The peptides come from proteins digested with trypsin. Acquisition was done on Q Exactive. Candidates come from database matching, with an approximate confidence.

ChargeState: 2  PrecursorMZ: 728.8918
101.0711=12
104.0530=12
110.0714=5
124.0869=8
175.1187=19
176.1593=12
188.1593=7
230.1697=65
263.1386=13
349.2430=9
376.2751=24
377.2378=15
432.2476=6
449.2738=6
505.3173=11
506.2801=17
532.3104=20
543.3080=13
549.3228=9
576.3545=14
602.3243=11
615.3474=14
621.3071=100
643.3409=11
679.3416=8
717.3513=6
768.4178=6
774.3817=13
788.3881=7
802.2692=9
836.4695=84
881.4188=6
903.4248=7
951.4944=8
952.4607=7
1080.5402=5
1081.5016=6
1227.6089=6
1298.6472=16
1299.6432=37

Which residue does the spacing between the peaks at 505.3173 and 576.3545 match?
The gap comes to 71.0372. The residue that fits is alanine (A), residue mass 71.0371.

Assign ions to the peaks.
376.2751 y1+, 505.3173 y2+, 576.3545 y3+, 836.4695 y5+, 951.4944 y6+, 1080.5402 y7+, 377.2378 b1+, 506.2801 b2+, 621.3071 b3+, 881.4188 b5+, 952.4607 b6+, 1081.5016 b7+, 349.2430 a1+, 230.1697 tag ion

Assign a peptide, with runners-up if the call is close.
1. (+229.16)-FEDPYAEK(+229.16) [0.99]